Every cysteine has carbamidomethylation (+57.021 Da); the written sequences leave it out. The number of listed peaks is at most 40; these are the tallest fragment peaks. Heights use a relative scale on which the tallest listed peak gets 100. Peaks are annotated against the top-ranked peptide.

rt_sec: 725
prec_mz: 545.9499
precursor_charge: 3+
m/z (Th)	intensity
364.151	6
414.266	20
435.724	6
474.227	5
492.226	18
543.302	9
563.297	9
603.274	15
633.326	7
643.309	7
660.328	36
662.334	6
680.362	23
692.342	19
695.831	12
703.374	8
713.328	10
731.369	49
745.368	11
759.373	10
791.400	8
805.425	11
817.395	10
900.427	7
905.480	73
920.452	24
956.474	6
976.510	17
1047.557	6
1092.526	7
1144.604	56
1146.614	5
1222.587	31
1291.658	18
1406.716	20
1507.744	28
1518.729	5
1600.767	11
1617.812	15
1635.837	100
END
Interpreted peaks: y4 414.266, y5 543.302, y6 680.362, y8 905.480, y9 976.510, y10 1047.557, y11 1144.604, y12 1291.658, y13 1406.716, y14 1507.744, b6 660.328, b7 731.369, b9 956.474, b11 1222.587, b13^2+ 695.831, b14^2+ 745.368, y7-NH3 791.400, b4-H2O 474.227, b6-NH3 643.309, b11-NH3^2+ 603.274, a7 703.374, p 1635.837
Candidate: KTDFPAAPQHEPAVK
Chance of being right: 99%
Could also be: none found
PTMs: none
Explained intensity: 75%
Backbone bonds with an ion: 12 of 14
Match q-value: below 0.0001
Organism: Periconia digitata
Measured neutral mass: 1634.828 Da
Stretches of unproven order: P8-Q9, P12-A13

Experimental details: The biological material was derived from Periconia digitata. Recorded for this sample: strain: Y3 (CNCM I-4278); material: mycelium. The digesting enzyme was trypsin. Acquisition instrument: timsTOF Pro.